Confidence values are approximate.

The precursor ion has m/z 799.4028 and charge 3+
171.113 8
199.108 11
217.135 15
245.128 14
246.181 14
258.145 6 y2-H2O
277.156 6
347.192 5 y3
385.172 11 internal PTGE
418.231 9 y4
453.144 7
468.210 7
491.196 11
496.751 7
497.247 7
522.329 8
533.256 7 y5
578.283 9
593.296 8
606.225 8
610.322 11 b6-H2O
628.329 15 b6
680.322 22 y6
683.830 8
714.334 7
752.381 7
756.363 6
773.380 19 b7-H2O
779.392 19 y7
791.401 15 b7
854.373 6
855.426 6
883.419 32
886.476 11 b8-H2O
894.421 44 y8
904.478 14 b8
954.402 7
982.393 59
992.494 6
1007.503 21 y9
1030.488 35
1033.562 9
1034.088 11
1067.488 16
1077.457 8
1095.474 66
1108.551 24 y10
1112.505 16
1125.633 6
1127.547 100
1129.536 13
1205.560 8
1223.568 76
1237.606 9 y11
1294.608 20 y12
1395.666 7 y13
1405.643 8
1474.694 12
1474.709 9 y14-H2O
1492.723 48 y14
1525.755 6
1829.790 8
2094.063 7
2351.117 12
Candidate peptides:
* QSPTTIYLPTGETLDVFDAAEK [almost certain]
Elemental formula: C107H166N24O38
Monoisotopic mass: 2395.1795 Da
Cleavages seen: 14 of 21
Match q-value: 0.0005
Source protein: Cytoplasmic aconitate hydratase (aco1, F1QM42)
Location: 737-758
Precursor neutral mass: 2395.187 Da
Stretches of unproven order: Q1-I6, A20-K22

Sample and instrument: The sample originates from Danio rerio. Proteolytic enzyme: trypsin. Which instrument? Q Exactive HF. Peaks come from MaxQuant's processed lists, in which most multiply charged fragments are given as 1+.